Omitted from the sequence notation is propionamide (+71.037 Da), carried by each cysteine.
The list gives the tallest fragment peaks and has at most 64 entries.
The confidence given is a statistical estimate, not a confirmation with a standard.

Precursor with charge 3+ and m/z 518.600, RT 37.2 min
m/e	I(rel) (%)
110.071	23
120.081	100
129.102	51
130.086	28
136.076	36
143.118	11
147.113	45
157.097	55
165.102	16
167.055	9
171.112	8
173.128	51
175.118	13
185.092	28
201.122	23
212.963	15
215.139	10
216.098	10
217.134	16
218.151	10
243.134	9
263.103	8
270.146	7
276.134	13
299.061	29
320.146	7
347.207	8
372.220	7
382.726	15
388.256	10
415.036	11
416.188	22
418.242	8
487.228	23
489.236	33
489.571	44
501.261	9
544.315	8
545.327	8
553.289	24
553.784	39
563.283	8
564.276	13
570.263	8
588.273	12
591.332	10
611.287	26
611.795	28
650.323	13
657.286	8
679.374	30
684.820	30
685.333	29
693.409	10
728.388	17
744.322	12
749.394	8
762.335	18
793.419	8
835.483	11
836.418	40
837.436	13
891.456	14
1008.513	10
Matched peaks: [(129.102, "y1-H2O"), (130.086, "y1-NH3"), (136.076, "immonium Y"), (147.113, "y1"), (201.122, "y2-NH3"), (218.151, "y2"), (388.256, "y4"), (416.188, "b4"), (487.228, "b5"), (570.263, "b6-H2O"), (588.273, "b6"), (657.286, "b7-H2O"), (679.374, "y6"), (744.322, "b8-H2O"), (762.335, "b8")]
Best match: RGSN(+0.98)ATSSLYQAVAK (confidence 95%)
PTMs: deamidation on N4
Chemical formula: C65H108N20O24
Calculated mass: 1552.7845 Da

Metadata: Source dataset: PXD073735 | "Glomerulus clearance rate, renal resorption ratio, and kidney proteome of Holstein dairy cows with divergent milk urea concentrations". Material from Bos taurus was analysed. Conditions of this sample: strain: German Holstein; material: kidney cortex and medulla; medium: total mixed ration, 15% crude protein. The sample was digested using trypsin. Spectra were acquired on Q Exactive HF.